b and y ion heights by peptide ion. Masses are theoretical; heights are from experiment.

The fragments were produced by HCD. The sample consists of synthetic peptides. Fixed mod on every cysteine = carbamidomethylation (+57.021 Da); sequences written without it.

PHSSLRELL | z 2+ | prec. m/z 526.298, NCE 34
132.102 20 y(1)
235.119 64 b(2)
245.186 5 y(2)
339.688 4 b(6)++
404.209 7 b(7)++
460.751 8 b(8)++
477.772 40 y(8)++
530.330 3 y(4)
643.414 3 y(5)
678.368 4 b(6)
730.446 21 y(6)
807.411 15 b(7)
817.478 100 y(7)
920.495 2 b(8)
954.537 19 y(8)

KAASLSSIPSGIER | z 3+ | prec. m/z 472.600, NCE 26
175.119 3 y(1)
329.680 77 y(6)++
358.208 2 b(4)
471.293 4 b(5)
473.254 7 y(9)++
474.267 10 y(4)
558.325 4 b(6)
561.299 24 y(5)
645.357 44 b(7)
658.352 100 y(6)
758.441 22 b(8)
771.436 1 y(7)

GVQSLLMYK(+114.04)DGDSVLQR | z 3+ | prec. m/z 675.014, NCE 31
157.097 36 b(2)
175.119 20 y(1)
285.156 30 b(3)
303.178 19 y(2)
372.188 11 b(4)
416.262 43 y(3)
485.272 7 b(5)
515.330 14 y(4)
566.291 45 y(9)++
602.362 42 y(5)
647.823 67 y(10)++
713.343 68 y(11)++
717.389 15 y(6)
769.885 70 y(12)++
774.410 55 y(7)
826.427 15 y(13)++
869.943 31 y(14)++
889.437 100 y(8)
924.962 16 b(16)++
933.973 17 y(15)++
1131.575 30 y(9)
1294.639 28 y(10)
1425.679 10 y(11)

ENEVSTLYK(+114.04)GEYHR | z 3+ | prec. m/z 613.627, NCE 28
175.119 9 y(1)
244.093 10 b(2)
312.178 7 y(2)
331.156 2 y(5)++
373.135 6 b(3)
452.225 10 y(6)++
475.241 8 y(3)
533.757 25 y(7)++
590.299 22 y(8)++
604.284 5 y(4)
640.823 23 y(9)++
661.305 43 y(5)
684.339 100 y(10)++
733.873 37 y(11)++
798.394 19 y(12)++
855.416 5 y(13)++
903.443 19 y(6)
1066.506 19 y(7)
1179.591 4 y(8)
1367.670 3 y(10)

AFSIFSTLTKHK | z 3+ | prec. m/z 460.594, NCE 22
219.113 14 b(2)
284.172 2 y(2)
306.145 2 b(3)
407.743 1 y(7)++
481.277 13 y(8)++
513.314 1 y(4)
537.819 7 y(9)++
581.335 100 y(10)++
654.869 10 y(11)++
814.478 2 y(7)
961.547 2 y(8)

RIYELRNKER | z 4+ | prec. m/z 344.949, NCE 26
175.119 22 y(1)
216.632 1 y(3)++
270.192 79 b(2)
272.500 41 y(6)+++
304.162 17 y(2)
351.704 18 y(5)++
369.868 6 y(8)+++
401.560 2 b(9)+++
407.563 2 y(9)+++
408.246 97 y(6)++
416.245 5 b(6)++
432.257 2 y(3)
433.256 48 b(3)
472.767 100 y(7)++
473.267 52 b(7)++
537.314 3 b(8)++
546.299 5 y(4)
554.299 26 y(8)++
562.298 27 b(4)
610.841 2 y(9)++

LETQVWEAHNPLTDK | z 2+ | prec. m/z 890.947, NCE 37
147.113 21 y(1)
243.134 90 b(2)
262.140 26 y(2)
344.182 19 b(3)
363.187 37 y(3)
448.235 6 y(8)++
472.240 11 b(4)
476.271 9 y(4)
571.309 14 b(5)
573.324 100 y(5)
605.796 9 y(10)++
687.367 40 y(6)
824.426 23 y(7)
895.463 28 y(8)
957.468 6 b(8)
1024.506 23 y(9)
1094.526 10 b(9)
1208.569 9 b(10)
1210.585 41 y(10)
1309.654 9 y(11)

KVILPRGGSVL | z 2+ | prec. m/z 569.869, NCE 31
132.102 4 y(1)
228.171 17 b(2)
231.170 1 y(2)
341.255 11 b(3)
454.339 10 b(4)
454.787 3 b(9)++
504.322 9 b(10)++
588.346 1 y(6)
685.399 55 y(7)
798.483 34 y(8)
911.567 100 y(9)
1007.636 4 b(10)
1010.636 38 y(10)

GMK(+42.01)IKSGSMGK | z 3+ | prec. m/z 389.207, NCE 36
147.113 100 y(1)
189.069 11 b(2)
204.134 99 y(2)
335.175 24 y(3)
359.175 34 b(3)
422.207 17 y(4)
479.228 28 y(5)
489.276 20 y(9)++
566.260 95 y(6)
694.355 52 y(7)
807.439 15 y(8)

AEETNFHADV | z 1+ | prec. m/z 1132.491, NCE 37
118.086 4 y(1)
201.087 100 b(2)
330.130 44 b(3)
431.177 18 b(4)
441.209 62 y(4)
545.220 18 b(5)
588.278 7 y(5)
692.289 30 b(6)
829.348 16 b(7)
1015.412 5 b(9)